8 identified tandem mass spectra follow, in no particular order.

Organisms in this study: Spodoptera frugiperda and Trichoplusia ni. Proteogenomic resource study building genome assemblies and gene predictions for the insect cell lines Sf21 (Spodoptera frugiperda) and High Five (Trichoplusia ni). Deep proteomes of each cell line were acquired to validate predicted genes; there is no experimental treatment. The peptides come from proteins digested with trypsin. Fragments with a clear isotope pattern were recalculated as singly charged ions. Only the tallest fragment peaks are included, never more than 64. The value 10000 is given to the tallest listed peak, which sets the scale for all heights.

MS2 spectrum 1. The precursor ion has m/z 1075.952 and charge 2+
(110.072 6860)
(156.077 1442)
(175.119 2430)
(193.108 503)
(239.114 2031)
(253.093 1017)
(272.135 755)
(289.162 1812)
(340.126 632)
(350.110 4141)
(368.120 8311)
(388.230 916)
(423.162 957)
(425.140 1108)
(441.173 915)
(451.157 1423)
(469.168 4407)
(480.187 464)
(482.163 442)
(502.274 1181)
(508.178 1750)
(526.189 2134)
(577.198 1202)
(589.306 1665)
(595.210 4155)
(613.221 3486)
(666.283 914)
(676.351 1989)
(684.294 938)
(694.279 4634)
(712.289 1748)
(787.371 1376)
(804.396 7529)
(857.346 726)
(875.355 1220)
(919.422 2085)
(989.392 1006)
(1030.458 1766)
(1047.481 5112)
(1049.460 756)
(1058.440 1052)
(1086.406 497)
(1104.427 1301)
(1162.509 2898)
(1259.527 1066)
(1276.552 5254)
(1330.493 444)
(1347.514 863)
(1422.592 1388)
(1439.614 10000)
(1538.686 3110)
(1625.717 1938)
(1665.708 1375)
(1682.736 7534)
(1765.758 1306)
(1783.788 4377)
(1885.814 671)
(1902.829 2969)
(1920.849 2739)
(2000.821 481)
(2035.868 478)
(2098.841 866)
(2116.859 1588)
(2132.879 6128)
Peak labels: 175.119 y1 | 289.162 y2 | 388.230 y3 | 502.274 y4 | 589.306 y5 | 804.396 y7 | 919.422 y8 | 1047.481 y9 | 1162.509 y10 | 1276.552 y11 | 1439.614 y12 | 1538.686 y13 | 1625.717 y14 | 1682.736 y15 | 1783.788 y16 | 1920.849 y17 | 2035.868 y18 | 368.120 b3 | 469.168 b4 | 526.189 b5 | 613.221 b6 | 712.289 b7 | 875.355 b8 | 989.392 b9 | 1104.427 b10 | 1347.514 b12 | 272.135 y2-NH3 | 787.371 y7-NH3 | 1030.458 y9-NH3 | 1259.527 y11-NH3 | 1422.592 y12-NH3 | 1665.708 y15-NH3 | 1902.829 y17-H2O | 350.110 b3-H2O | 451.157 b4-H2O | 508.178 b5-H2O | 595.210 b6-H2O | 694.279 b7-H2O | 857.346 b8-H2O | 1086.406 b10-H2O | 1330.493 b12-NH3 | 340.126 a3 | 441.173 a4 | 684.294 a7 | 239.114 internal HT | 253.093 internal DH | 110.072 imm. H
Match: DDHTGSVYNDQDQSSNVNR (prob. 99%)
Theoretical neutral mass: 2149.8897 Da; Bond coverage: 17 of 18; Source protein: Uncharacterized protein LOC118261877 (LOC118261877, A0A9R0E1E9); Protein's organism: Spodoptera frugiperda; Order not fixed by the main ion series: Q13-S14

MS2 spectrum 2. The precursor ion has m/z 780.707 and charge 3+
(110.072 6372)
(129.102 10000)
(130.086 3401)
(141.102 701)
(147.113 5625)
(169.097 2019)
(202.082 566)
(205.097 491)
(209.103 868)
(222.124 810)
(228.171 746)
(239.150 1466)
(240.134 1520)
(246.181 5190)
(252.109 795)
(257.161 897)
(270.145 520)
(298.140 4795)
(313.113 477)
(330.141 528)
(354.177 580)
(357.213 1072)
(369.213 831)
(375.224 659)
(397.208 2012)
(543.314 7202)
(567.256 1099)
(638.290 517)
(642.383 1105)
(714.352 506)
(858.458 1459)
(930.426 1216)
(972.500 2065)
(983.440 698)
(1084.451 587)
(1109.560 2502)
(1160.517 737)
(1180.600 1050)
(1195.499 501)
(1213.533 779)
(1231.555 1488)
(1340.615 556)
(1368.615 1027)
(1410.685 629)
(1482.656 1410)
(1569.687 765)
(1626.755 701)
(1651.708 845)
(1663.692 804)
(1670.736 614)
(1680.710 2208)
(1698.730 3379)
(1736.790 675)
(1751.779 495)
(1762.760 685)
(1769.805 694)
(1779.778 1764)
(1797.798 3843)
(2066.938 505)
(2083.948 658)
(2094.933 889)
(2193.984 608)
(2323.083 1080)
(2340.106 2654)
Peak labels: 147.113 y1 | 246.181 y2 | 375.224 y3 | 543.314 y5 | 642.383 y6 | 858.458 y8 | 972.500 y9 | 1109.560 y10 | 1180.600 y11 | 1410.685 y13 | 1626.755 y15 | 2083.948 y19 | 257.161 b2 | 714.352 b6 | 930.426 b8 | 1160.517 b10 | 1231.555 b11 | 1368.615 b12 | 1482.656 b13 | 1569.687 b14 | 1698.730 b15 | 1797.798 b16 | 983.440 b18²⁺ | 2094.933 b19 | 2193.984 b20 | 129.102 y1-H2O | 130.086 y1-NH3 | 228.171 y2-H2O | 357.213 y3-H2O | 2066.938 y19-NH3 | 239.150 b2-H2O | 240.134 b2-NH3 | 354.177 b3-NH3 | 1680.710 b15-H2O | 1779.778 b16-H2O | 1340.615 a12 | 1670.736 a15 | 1769.805 a16 | 2340.106 precursor | 141.102 internal PA-CO | 169.097 internal PA | 202.082 internal NS | 209.103 internal AH | 252.109 internal HN | 298.140 internal PAE | 330.141 internal QNS | 397.208 internal EVPA | 110.072 imm. H
Match: KQNSQQTDTEAHNSEVPAEVK (prob. 99%)
Theoretical neutral mass: 2339.0989 Da; Bond coverage: 13 of 20; Source protein: SFRICE_003467 (SFRICE_003467, A0A2H1V266); Protein's organism: Spodoptera frugiperda; Order not fixed by the main ion series: K1-Q2, N3-Q6, T7-D8, T9-E10, P17-A18

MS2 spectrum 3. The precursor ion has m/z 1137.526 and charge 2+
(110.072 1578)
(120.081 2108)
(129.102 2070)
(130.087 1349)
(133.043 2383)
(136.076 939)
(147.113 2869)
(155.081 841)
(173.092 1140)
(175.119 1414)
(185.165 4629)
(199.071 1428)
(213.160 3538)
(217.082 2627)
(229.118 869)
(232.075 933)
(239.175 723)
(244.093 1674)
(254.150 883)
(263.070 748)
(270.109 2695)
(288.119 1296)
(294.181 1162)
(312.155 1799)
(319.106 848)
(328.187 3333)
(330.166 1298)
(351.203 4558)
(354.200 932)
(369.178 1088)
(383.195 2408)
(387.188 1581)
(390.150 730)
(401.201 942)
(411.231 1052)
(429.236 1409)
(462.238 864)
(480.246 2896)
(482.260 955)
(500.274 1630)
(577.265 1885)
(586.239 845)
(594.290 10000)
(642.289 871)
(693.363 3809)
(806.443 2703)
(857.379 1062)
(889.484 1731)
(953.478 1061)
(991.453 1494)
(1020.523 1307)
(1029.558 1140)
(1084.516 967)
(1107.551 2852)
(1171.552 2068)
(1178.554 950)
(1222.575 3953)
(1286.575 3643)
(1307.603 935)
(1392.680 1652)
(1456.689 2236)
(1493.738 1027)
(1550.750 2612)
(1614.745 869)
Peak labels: 147.113 y1 | 294.181 y2 | 351.203 y3 | 480.246 y4 | 594.290 y5 | 693.363 y6 | 806.443 y7 | 953.478 y8 | 1084.516 y9 | 1171.552 y10 | 1286.575 y11 | 1456.689 y13 | 1614.745 y15 | 213.160 b2 | 328.187 b3 | 429.236 b4 | 500.274 b5 | 129.102 y1-H2O | 130.087 y1-NH3 | 462.238 y4-H2O | 577.265 y5-NH3 | 889.484 y8-CH4SO | 1020.523 y9-CH4SO | 1107.551 y10-CH4SO | 1222.575 y11-CH4SO | 1392.680 y13-CH4SO | 1493.738 y14-CH4SO | 1550.750 y15-CH4SO | 482.260 b5-H2O | 642.289 b6-H2O | 857.379 b9-H2O | 185.165 a2 | 155.081 internal TA-H2O | 173.092 internal TA | 199.071 internal DT-H2O | 217.082 internal DT | 229.118 internal LD | 232.075 internal AC[Carbamidomethyl] | 244.093 internal NE | 270.109 internal DTA-H2O | 288.119 internal DTA | 312.155 internal LDT-H2O | 319.106 internal C[Carbamidomethyl]GT | 330.166 internal LDT | 387.188 internal TGID | 401.201 internal LDTA | 120.081 imm. F | 133.043 imm. C(cam)
Match: VLDTAC[Carbamidomethyl]GTGIDSMM[Oxidation]LVNEGFK (prob. 95%)
Theoretical neutral mass: 2273.0378 Da; Bond coverage: 17 of 20; Order not fixed by the main ion series: V1-L2, G7-T8, G9-I10

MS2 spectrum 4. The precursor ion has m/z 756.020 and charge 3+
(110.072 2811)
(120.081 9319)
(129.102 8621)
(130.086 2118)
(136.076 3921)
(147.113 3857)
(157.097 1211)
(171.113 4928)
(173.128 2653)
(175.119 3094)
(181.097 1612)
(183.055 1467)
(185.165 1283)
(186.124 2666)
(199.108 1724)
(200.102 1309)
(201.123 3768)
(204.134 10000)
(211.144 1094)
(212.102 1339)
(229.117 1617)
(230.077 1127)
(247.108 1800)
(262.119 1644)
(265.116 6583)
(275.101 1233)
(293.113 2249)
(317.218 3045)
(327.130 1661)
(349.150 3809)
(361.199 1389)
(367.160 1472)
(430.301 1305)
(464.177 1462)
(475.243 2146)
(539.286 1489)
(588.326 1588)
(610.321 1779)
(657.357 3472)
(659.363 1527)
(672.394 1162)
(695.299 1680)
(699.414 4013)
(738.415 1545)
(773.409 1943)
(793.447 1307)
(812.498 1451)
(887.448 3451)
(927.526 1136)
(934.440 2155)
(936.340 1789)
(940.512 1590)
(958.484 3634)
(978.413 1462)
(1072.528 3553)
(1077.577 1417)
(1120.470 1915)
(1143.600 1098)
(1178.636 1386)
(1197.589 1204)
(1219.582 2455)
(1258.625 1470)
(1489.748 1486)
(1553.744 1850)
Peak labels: 147.113 y1 | 204.134 y2 | 317.218 y3 | 430.301 y4 | 793.447 y7 | 940.512 y8 | 1077.577 y9 | 539.286 y9²⁺ | 1553.744 y13 | 129.102 y1-H2O | 130.086 y1-NH3 | 186.124 y2-H2O | 1489.748 y13-CH4SO | 367.160 b4-H2O | 695.299 b7-H2O | 110.072 imm. H | 120.081 imm. F
Match: EGPTDNVM[Oxidation]NNTHFSFELIGK (prob. 90%)
Theoretical neutral mass: 2265.0372 Da; Bond coverage: 8 of 19; Order not fixed by the main ion series: E1-V7, M8-T11, S14-E16

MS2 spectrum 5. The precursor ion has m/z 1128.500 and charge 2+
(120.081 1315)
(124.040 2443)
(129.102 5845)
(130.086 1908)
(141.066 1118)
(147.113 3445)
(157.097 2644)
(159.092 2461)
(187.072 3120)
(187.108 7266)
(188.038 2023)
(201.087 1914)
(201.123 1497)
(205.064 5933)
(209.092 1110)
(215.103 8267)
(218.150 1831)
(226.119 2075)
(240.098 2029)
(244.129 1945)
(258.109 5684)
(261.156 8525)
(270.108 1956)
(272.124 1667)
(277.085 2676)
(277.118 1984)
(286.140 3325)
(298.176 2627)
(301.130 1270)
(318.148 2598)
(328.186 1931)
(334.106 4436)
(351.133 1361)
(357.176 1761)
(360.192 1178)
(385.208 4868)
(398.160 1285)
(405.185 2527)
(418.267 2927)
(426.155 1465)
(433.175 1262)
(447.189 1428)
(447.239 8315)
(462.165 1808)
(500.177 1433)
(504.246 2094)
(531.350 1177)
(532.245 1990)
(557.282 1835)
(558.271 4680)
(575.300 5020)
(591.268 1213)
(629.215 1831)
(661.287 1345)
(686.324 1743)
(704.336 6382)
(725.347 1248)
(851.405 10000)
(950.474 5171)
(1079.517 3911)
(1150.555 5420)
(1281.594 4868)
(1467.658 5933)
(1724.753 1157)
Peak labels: 147.113 y1 | 261.156 y2 | 447.239 y3 | 575.300 y4 | 704.336 y5 | 851.405 y6 | 950.474 y7 | 1079.517 y8 | 1150.555 y9 | 1281.594 y10 | 1467.658 y12 | 1724.753 y14 | 215.103 b2 | 328.186 b3 | 385.208 b4 | 532.245 b5 | 661.287 b6 | 129.102 y1-H2O | 130.086 y1-NH3 | 244.129 y2-NH3 | 557.282 y4-H2O | 558.271 y4-NH3 | 686.324 y5-H2O | 725.347 b7-CH4SO | 187.108 a2 | 504.246 a5 | 187.072 internal GE | 201.087 internal AE | 205.064 internal GM[Oxidation] | 240.098 internal EQ-H2O | 258.109 internal EQ | 277.085 internal M[Oxidation]E | 277.118 internal FE | 301.130 internal WN | 318.148 internal LGM[Oxidation] | 334.106 internal GM[Oxidation]E | 447.189 internal LGM[Oxidation]E | 462.165 internal GM[Oxidation]EQ | 120.081 imm. F | 159.092 imm. W
Match: DVLGM[Oxidation]EQGEMAEVFEQWNK (prob. 99%)
Theoretical neutral mass: 2254.9875 Da; Bond coverage: 16 of 18; Order not fixed by the main ion series: D1-V2, G8-E9

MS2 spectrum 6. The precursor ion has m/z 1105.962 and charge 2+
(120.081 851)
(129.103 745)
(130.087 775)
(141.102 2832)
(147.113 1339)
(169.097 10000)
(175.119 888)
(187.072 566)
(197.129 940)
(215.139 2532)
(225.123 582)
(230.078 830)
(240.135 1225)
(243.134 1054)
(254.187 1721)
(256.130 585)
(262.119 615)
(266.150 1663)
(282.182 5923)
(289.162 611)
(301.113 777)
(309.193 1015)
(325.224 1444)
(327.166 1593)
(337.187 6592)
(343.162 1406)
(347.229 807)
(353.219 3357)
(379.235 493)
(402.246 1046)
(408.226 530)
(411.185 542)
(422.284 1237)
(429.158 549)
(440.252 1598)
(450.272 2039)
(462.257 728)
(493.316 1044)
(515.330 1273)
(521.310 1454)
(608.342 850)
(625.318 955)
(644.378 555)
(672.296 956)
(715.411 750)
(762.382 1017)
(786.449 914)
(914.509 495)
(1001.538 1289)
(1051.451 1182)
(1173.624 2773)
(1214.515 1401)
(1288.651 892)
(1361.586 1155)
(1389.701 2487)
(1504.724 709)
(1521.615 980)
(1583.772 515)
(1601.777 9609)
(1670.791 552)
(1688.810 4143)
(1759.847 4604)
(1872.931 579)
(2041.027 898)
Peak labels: 147.113 y1 | 347.229 y3 | 462.257 y4 | 625.318 y5 | 762.382 y6 | 1051.451 y8 | 1214.515 y9 | 1361.586 y10 | 1521.615 y11 | 243.134 b2 | 129.103 y1-H2O | 130.087 y1-NH3 | 225.123 b2-H2O | 411.185 b4-H2O | 672.296 b6-H2O | 215.139 a2 | 120.081 imm. F
Match: ELADNFC[Carbamidomethyl]FYC[Carbamidomethyl]EHYDSIK (prob. 99%)
Theoretical neutral mass: 2209.9085 Da; Bond coverage: 10 of 16; Order not fixed by the main ion series: E1-L2, A3-F6, C10-E11, S15-I16

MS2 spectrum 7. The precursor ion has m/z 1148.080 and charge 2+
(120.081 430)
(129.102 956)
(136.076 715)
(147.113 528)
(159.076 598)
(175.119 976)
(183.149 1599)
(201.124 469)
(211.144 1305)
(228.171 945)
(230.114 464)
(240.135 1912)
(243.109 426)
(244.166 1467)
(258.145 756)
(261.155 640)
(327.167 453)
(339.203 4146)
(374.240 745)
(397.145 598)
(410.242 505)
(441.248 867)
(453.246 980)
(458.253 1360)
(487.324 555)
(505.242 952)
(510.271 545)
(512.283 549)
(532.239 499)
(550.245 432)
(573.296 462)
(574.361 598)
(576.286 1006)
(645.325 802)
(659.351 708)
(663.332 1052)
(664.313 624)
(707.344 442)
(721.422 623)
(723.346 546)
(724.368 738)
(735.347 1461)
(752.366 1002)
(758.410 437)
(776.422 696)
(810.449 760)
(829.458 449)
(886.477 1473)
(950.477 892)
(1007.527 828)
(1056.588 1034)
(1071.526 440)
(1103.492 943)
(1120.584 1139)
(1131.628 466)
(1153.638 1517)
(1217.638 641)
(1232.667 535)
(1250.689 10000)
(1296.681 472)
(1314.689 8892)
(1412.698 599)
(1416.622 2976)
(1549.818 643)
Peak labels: 147.113 y1 | 244.166 y2 | 505.242 y5 | 576.286 y6 | 723.346 y7 | 950.477 y10 | 1120.584 y12 | 1217.638 y13 | 1314.689 y14 | 159.076 b2 | 230.114 b3 | 327.167 b4 | 129.102 y1-H2O | 441.248 y5-CH4SO | 512.283 y6-CH4SO | 659.351 y7-CH4SO | 829.458 y9-CH4SO | 886.477 y10-CH4SO | 1056.588 y12-CH4SO | 1153.638 y13-CH4SO | 1250.689 y14-CH4SO | 1549.818 y19-CH4SO | 240.135 internal AAP | 243.109 internal GGGA | 339.203 internal PLQ | 410.242 internal APLQ | 453.246 internal PLQN | 510.271 internal PLQNG | 120.081 imm. F
Match: SAAPLQNGGGGAPPGLGGLFAGGM[Oxidation]PK (prob. 90%)
Theoretical neutral mass: 2294.1478 Da; Bond coverage: 12 of 25; Order not fixed by the main ion series: S1-A2, L5-A12, G15-L16, G17-L19, G22-M24

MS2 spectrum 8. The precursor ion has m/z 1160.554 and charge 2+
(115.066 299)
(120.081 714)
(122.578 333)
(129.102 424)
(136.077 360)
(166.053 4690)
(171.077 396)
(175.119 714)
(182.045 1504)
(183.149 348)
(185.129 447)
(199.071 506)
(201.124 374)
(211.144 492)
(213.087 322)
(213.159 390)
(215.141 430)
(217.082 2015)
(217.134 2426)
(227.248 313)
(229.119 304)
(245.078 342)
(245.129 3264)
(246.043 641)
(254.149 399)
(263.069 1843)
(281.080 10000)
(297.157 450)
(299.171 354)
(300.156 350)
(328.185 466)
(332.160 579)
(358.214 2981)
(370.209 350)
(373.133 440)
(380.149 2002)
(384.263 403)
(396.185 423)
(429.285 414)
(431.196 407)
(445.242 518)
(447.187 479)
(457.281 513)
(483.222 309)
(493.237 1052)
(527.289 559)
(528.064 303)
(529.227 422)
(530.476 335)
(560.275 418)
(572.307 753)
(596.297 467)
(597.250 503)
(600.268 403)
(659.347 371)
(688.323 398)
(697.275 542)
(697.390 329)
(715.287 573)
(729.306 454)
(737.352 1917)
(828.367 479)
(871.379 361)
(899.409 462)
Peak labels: 166.053 y1 | 281.080 y2 | 380.149 y3 | 493.237 y4 | 737.352 y6 | 185.129 b2 | 300.156 b3 | 729.306 b8 | 828.367 b9 | 899.409 b10 | 217.082 y2-CH4SO | 263.069 y2-H2O | 597.250 b6-H2O | 201.124 internal LD-CO | 213.159 internal LV | 217.134 internal PF-CO | 229.119 internal LD | 245.078 internal DE | 245.129 internal PF | 299.171 internal GVAA | 328.185 internal LVD | 332.160 internal SPF | 358.214 internal PFL | 373.133 internal ADAD | 445.242 internal SPFL | 447.187 internal DSPF | 457.281 internal PFLV | 572.307 internal PFLVD | 120.081 imm. F
Match: LADADEGGVAAGLGALDSPFLVDM[Oxidation] (prob. 90%)
Theoretical neutral mass: 2319.0940 Da; Bond coverage: 10 of 23; Source protein: Glutathione synthetase (LOC118277326, A0A9R0DSG3); Protein's organism: Spodoptera frugiperda; Order not fixed by the main ion series: L1-A2, A4-G8, A11-S18, P19-F20